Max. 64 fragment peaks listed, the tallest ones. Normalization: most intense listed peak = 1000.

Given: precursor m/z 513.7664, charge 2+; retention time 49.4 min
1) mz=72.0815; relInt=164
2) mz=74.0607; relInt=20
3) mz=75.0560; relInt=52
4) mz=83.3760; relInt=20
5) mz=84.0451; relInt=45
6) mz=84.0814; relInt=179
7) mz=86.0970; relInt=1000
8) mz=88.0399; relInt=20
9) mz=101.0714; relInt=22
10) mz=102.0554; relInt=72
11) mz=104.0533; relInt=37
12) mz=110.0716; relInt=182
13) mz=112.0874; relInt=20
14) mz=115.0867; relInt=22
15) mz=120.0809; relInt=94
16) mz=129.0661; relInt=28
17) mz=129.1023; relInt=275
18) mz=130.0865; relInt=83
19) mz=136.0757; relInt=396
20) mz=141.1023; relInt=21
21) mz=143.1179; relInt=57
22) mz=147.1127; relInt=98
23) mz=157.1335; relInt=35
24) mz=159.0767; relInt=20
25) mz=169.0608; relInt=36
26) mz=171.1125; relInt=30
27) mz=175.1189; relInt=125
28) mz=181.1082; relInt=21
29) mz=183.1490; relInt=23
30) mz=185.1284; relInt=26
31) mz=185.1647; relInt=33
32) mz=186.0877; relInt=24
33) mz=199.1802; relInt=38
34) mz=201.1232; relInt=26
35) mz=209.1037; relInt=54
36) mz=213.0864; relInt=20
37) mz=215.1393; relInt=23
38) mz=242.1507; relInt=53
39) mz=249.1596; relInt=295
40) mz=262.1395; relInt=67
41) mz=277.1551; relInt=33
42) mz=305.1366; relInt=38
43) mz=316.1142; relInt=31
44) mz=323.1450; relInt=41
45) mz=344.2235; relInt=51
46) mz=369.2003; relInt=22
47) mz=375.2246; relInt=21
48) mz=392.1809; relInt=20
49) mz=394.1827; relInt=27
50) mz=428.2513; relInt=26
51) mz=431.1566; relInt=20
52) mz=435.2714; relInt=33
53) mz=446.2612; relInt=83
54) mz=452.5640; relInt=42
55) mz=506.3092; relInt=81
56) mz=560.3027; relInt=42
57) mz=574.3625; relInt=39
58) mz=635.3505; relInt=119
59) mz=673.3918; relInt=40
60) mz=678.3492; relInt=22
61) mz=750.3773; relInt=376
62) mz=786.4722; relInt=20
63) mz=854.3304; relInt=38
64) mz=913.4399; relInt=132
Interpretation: LYDEAFIR
Confidence in the match: high, 99%
PTMs: none
Chemical formula: C48H71N11O14
Calculated mass: 1025.5182 Da
Precursor error: +0.0 ppm
Matched intensity: 55%
Backbone bonds with an ion: 6 of 7
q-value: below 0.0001
Protein: Formate dehydrogenase alpha subunit (Pden_2856, A1B5Z6)
Residues: 488-495
Protein's organism: Paracoccus denitrificans
Observed mass: 1025.518 Da
Marked peaks:
84.0451	imm E-H2O
86.0970	imm L/I
88.0399	imm D
102.0554	imm E
112.0874	imm R-NH3
120.0809	imm F
136.0757	imm Y
175.1189	y(1)
249.1596	a(2)
277.1551	b(2)
316.1142	int(DEA)
392.1809	b(3)
435.2714	y(3)
506.3092	y(4)
635.3505	y(5)
750.3773	y(6)
913.4399	y(7)

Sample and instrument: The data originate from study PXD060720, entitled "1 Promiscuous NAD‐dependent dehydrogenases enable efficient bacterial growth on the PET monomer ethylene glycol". In terms of species, the sample is from Paracoccus denitrificans SD1. The sample: material: cells. The enzyme used for digestion was trypsin. The instrument was Orbitrap Exploris 480, and the fragmentation method was HCD.